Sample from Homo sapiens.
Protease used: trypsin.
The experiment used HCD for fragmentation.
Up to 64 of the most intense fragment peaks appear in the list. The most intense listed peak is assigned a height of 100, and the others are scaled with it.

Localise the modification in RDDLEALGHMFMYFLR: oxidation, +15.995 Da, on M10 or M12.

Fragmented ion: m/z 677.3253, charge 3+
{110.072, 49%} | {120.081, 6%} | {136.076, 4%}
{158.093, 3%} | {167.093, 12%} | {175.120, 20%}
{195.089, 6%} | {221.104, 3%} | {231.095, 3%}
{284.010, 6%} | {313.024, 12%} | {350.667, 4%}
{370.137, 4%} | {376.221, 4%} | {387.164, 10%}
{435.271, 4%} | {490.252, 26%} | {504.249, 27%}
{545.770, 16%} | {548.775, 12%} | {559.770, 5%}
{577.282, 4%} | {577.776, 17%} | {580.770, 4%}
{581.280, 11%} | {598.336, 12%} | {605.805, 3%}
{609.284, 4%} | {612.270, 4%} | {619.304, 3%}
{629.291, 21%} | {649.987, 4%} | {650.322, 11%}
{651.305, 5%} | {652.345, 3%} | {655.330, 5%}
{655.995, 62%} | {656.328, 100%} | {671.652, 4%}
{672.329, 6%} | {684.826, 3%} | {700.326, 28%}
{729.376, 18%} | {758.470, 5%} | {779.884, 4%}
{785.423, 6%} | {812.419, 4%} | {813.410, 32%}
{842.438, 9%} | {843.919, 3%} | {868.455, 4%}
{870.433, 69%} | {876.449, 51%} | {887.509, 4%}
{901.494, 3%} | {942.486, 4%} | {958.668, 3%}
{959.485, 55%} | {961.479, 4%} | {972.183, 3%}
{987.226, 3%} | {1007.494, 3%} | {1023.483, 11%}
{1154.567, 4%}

The observation of b10++ at 577.776, y5 at 729.376 and y6 at 876.449 is consistent with M10 and inconsistent with M12. Assigned site M10: RDDLEALGHM[Oxidation]FMYFLR.

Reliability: 99%
Peak identities:
110.07 → immonium H
120.08 → immonium F
136.08 → immonium Y
158.09 → y1-NH3
167.09 → int GH-CO
175.12 → y1
195.09 → int GH
350.67 → b6++
370.14 → b3-NH3
387.16 → b3
435.27 → y3
504.25 → b9++
548.78 → y8-CH4SO++
577.28 → y9-CH4SO++
577.78 → b10++
580.77 → y8++
598.34 → y4
609.28 → y9++
612.27 → b5-NH3
629.29 → b5
651.31 → b11++
656.00 → precursor-CH4SO+++
656.33 → precursor-CH4SO+++ isotope
671.65 → precursor-NH3+++
672.33 → a6
700.33 → b6
729.38 → y5
813.41 → b7
842.44 → a8
870.43 → b8
876.45 → y6
959.49 → y7-CH4SO
1007.49 → b9
1023.48 → y7